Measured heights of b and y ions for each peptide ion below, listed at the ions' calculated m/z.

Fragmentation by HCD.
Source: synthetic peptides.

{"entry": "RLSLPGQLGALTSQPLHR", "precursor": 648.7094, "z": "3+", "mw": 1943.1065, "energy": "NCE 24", "peaks": [[175.119, 187, "y1"], [261.661, 127, "y4^2"], [270.192, 8, "b2"], [284.184, 21, "b5^2"], [312.178, 130, "y2"], [312.695, 11, "b6^2"], [325.690, 22, "y5^2"], [357.224, 11, "b3"], [369.206, 92, "y6^2"], [376.724, 222, "b7^2"], [419.730, 269, "y7^2"], [425.262, 49, "y3"], [433.266, 283, "b8^2"], [461.777, 932, "b9^2"], [470.309, 413, "b4"], [476.272, 252, "y8^2"], [497.296, 837, "b10^2"], [511.791, 130, "y9^2"], [522.315, 976, "y4"], [540.301, 289, "y10^2"], [553.838, 290, "b11^2"], [567.361, 9, "b5"], [596.844, 218, "y11^2"], [604.362, 495, "b12^2"], [624.383, 93, "b6"], [647.878, 46, "b13^2"], [650.373, 307, "y5"], [660.873, 12, "y12^2"], [711.907, 82, "b14^2"], [737.405, 689, "y6"], [737.910, 73, "y14^2"], [752.441, 641, "b7"], [760.433, 27, "b15^2"], [816.975, 19, "b16^2"], [838.453, 1000, "y7"], [865.525, 207, "b8"], [885.505, 148, "b17^2"], [894.510, 26, "y17^2"], [922.547, 173, "b9"], [951.537, 349, "y8"], [993.584, 579, "b10"], [1022.574, 125, "y9"], [1079.596, 334, "y10"], [1106.668, 130, "b11"], [1192.680, 48, "y11"], [1207.716, 25, "b12"], [1294.748, 21, "b13"], [1422.806, 32, "b14"]]}

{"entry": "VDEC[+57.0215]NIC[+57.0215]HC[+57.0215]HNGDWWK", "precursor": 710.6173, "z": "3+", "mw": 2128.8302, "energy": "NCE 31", "peaks": [[147.113, 285, "y1"], [215.103, 675, "b2"], [333.192, 328, "y2"], [344.145, 83, "b3"], [504.176, 46, "b4"], [519.271, 344, "y3"], [620.259, 181, "y9^2"], [691.320, 132, "y5"], [700.275, 409, "y10^2"], [805.363, 268, "y6"], [806.290, 279, "b13^2"], [813.838, 381, "y12^2"], [893.853, 724, "y13^2"], [899.330, 88, "b14^2"], [942.422, 223, "y7"], [958.375, 686, "y14^2"], [1015.888, 1000, "y15^2"], [1102.452, 166, "y8"], [1239.511, 144, "y9"], [1399.542, 60, "y10"]]}

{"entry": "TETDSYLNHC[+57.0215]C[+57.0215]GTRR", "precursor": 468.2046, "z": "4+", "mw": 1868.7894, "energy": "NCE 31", "peaks": [[175.119, 103, "y1"], [231.098, 280, "b2"], [316.141, 18, "y7^3"], [354.156, 28, "y8^3"], [391.850, 55, "y9^3"], [405.179, 135, "y6^2"], [446.205, 91, "y10^3"], [473.708, 247, "y7^2"], [475.215, 222, "y11^3"], [513.558, 169, "y12^3"], [530.730, 650, "y8^2"], [531.230, 277, "b9^2"], [547.240, 135, "y13^3"], [587.272, 720, "y9^2"], [668.804, 390, "y10^2"], [712.320, 1000, "y11^2"], [769.833, 410, "y12^2"], [820.357, 27, "y13^2"]]}

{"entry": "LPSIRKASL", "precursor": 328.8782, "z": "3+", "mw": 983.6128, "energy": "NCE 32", "peaks": [[132.102, 146, "y1"], [219.134, 136, "y2"], [287.687, 11, "y5^2"], [344.229, 12, "y6^2"], [387.745, 130, "y7^2"], [418.266, 57, "y4"], [427.266, 55, "b8^2"], [436.272, 286, "y8^2"], [574.367, 182, "y5"], [687.451, 219, "y6"], [774.483, 1000, "y7"]]}

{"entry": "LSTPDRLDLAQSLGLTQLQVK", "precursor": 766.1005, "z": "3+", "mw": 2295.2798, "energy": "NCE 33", "peaks": [[147.113, 167, "y1"], [201.123, 236, "b2"], [246.181, 142, "y2"], [374.240, 151, "y3"], [487.324, 216, "y4"], [605.825, 74, "b11^2"], [615.382, 122, "y5"], [649.341, 85, "b12^2"], [670.352, 67, "b6"], [716.430, 403, "y6"], [734.394, 78, "b14^2"], [829.514, 145, "y7"], [886.536, 1000, "y8"], [898.463, 257, "b8"], [998.065, 128, "y18^2"], [999.620, 208, "y9"], [1011.547, 150, "b9"], [1082.584, 301, "b10"], [1086.652, 199, "y10"], [1210.643, 107, "b11"], [1297.675, 86, "b12"]]}